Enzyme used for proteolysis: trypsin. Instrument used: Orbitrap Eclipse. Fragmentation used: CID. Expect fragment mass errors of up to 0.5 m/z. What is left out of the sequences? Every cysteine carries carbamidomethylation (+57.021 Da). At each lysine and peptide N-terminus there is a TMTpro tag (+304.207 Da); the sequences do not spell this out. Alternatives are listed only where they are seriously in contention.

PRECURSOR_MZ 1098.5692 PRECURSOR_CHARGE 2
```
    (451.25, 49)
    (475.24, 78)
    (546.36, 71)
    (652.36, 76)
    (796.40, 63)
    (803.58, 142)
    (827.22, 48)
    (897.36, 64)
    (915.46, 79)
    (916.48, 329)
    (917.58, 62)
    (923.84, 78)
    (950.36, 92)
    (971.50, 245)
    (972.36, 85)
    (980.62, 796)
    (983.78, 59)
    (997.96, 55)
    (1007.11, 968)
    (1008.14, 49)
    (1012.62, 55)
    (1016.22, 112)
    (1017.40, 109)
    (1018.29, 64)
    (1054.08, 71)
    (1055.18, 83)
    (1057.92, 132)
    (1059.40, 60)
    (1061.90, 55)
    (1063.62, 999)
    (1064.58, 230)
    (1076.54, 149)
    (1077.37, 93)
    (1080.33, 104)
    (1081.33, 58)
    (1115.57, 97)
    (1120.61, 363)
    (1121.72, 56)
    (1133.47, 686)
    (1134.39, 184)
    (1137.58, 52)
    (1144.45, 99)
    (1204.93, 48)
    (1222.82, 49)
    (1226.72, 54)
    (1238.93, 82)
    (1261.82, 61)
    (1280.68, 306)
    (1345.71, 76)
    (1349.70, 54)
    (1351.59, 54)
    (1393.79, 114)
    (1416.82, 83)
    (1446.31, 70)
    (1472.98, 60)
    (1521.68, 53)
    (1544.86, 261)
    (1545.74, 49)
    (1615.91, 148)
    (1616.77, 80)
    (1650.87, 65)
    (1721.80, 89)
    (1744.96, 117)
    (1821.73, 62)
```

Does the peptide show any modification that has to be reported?
No modifications to list.

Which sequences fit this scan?
AVAEQLFGPQAQAENTAF [confident, 99%]

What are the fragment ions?
1063.62,b7
1133.47,y11
1120.61,b8
916.48,b6
1280.68,y12
1544.86,b12
1064.58,b7 M+1
1134.39,y11 M+1
1076.54,y10
1615.91,b13
803.58,b5
1744.96,b14
1393.79,y13
1115.57,y11-H2O
1077.37,y10 M+1
1721.80,y16
1416.82,b11
1616.77,b13 M+1
475.24,b2
1345.71,b10
652.36,y6
546.36,b3
1650.87,y15
917.58,b6 M+1
1121.72,b8 M+1
1521.68,y14
1545.74,b12 M+1